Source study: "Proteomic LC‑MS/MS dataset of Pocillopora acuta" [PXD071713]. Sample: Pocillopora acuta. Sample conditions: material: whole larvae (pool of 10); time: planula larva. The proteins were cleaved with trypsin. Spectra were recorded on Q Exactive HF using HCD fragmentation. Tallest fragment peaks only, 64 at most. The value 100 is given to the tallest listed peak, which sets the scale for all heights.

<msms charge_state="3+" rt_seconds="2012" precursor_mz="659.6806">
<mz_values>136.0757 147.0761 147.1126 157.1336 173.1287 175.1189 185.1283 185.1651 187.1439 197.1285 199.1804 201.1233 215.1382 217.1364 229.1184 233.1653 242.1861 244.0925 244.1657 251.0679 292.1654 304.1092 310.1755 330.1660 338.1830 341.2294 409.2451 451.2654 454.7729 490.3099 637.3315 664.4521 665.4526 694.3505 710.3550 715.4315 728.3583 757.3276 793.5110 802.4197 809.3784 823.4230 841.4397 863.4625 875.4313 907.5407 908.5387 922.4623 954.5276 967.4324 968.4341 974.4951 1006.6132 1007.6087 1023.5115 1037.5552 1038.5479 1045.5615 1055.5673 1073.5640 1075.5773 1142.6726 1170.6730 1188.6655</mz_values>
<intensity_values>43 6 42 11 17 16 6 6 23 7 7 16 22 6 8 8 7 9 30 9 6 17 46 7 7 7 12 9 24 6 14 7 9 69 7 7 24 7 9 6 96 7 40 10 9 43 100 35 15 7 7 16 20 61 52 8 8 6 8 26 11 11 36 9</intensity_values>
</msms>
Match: IKNGEADLITLDGGEIYR
How sure: almost certain, 99%
Modified residues: none
Molecular formula: C86H141N23O30
Calculated mass: 1976.0215 Da
Mass error: -0.8 ppm
Protein match: Transferrin-like domain-containing protein (PMEA_00034045, A0AAU9XZC4)
Precursor neutral mass: 1976.020 Da
What each peak is: 175.12 = y1; 338.18 = y2; 451.27 = y3; 637.33 = y5; 694.35 = y6; 809.38 = y7; 922.46 = y8; 1023.51 = y9; 242.19 = b2; 728.36 = b7; 841.44 = b8; 954.53 = b9; 1055.57 = b10; 823.42 = b8-H2O; 1037.56 = b10-H2O; 1038.55 = b10-NH3; 244.09 = int(GGE); 330.17 = int(TLD); 136.08 = Imm-Y
Further peaks fit a co-eluting peptide: ALRLPLQDVYK, 2+, precursor 658.39. Ions: 147.11 = y1; 185.13 = b2; 310.18 = y2; 341.23 = b3; 409.25 = y3; 664.45 = b6; 907.54 = b8